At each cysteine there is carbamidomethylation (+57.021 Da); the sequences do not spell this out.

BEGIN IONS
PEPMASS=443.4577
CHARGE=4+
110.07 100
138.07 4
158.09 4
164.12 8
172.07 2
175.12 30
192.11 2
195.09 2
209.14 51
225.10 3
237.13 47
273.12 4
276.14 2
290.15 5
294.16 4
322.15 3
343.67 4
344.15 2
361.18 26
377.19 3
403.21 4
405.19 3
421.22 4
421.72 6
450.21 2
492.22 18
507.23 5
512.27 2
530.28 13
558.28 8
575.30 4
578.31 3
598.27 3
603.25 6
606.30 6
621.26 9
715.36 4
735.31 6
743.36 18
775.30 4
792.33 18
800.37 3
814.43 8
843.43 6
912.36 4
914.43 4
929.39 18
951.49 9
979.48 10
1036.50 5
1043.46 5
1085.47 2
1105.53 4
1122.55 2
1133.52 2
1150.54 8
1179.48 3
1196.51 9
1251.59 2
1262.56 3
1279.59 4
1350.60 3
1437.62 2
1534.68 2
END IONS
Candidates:
- HVPSHQGVHGNEMADR (0.99)
PTMs: none; Calculated mass: 1769.8016 Da; Intensity explained: 89%; Cleavages seen: 14 of 15; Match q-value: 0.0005; Observed mass: 1769.802 Da; Order taken from the database: H1-V2
Assignments: 175.12 = y1 | 290.15 = y2 | 361.18 = y3 | 492.22 = y4 | 621.26 = y5 | 735.31 = y6 | 792.33 = y7 | 929.39 = y8 | 1085.47 = y10 | 405.19 = y11³⁺ | 1350.60 = y12 | 1437.62 = y13 | 1534.68 = y14 | 237.13 = b2 | 421.22 = b4 | 558.28 = b5 | 343.67 = b6²⁺ | 743.36 = b7 | 421.72 = b8²⁺ | 979.48 = b9 | 1036.50 = b10 | 1150.54 = b11 | 1279.59 = b12 | 158.09 = y1-NH3 | 273.12 = y2-NH3 | 344.15 = y3-NH3 | 603.25 = y5-H2O | 775.30 = y7-NH3 | 912.36 = y8-NH3 | 1196.51 = y11-NH3 | 598.27 = y11-H2O²⁺ | 403.21 = b4-H2O | 1133.52 = b11-NH3 | 1262.56 = b12-NH3 | 209.14 = a2 | 530.28 = a5 | 715.36 = a7 | 951.49 = a9 | 1122.55 = a11 | 1251.59 = a12 | 172.07 = internal-GN | 195.09 = internal-HG | 225.10 = internal-SH | 294.16 = internal-GVH | 322.15 = internal-PSH | 450.21 = internal-PSHQ | 507.23 = internal-PSHQG | 606.30 = internal-PSHQGV | 110.07 = H immonium

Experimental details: Species in the dataset: Spodoptera frugiperda and Trichoplusia ni. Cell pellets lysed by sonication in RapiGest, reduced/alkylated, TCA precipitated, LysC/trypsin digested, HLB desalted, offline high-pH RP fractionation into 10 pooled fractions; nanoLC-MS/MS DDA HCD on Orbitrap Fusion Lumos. Recorded for this sample: strain: Sf21; material: cells; extract: tryptic peptides, high pH reversed-phase prefractionated; method: MaxQuant Andromeda peak list, HCD FTMS. Protease: trypsin. Fragment peaks have been charge-reduced to 1+ wherever their charge could be determined.